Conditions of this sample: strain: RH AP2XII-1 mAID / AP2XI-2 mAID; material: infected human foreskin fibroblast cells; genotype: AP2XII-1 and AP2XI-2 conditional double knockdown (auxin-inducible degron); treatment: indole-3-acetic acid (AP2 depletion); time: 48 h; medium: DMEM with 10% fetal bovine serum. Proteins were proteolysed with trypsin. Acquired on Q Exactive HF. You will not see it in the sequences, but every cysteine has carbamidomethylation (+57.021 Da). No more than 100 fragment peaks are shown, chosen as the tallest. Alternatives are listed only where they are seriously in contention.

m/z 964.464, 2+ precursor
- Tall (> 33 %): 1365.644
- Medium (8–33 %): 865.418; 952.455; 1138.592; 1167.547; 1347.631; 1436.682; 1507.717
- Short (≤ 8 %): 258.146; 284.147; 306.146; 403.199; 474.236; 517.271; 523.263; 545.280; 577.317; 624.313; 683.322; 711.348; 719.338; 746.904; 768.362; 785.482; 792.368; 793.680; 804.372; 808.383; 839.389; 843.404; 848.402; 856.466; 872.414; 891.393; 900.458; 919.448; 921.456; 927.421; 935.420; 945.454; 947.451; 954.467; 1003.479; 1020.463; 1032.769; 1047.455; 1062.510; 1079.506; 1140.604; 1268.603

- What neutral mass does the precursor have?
  Neutral mass = 2 × (m/z − 1.00728) = 1926.913 Da.

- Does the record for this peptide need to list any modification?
  Nope.

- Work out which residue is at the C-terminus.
  Arginine, written R.

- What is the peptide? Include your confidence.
  1. SVAYAAPTSQSPGSTGFSGR	99%

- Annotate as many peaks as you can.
  258.15 (b3), 306.15 (internal-AYA), 403.20 (b4-H2O), 474.24 (b5-H2O), 523.26 (y5), 545.28 (b6-H2O), 624.31 (y6), 683.32 (y14^2+), 711.35 (y7), 768.36 (y8), 865.42 (y9), 935.42 (y10-NH3), 952.46 (y10), 1062.51 (y11-H2O), 1167.55 (y12), 1268.60 (y13), 1347.63 (y14-H2O), 1365.64 (y14), 1436.68 (y15), 1507.72 (y16)

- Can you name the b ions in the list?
  b3.

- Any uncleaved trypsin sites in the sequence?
  Missed cleavages: none.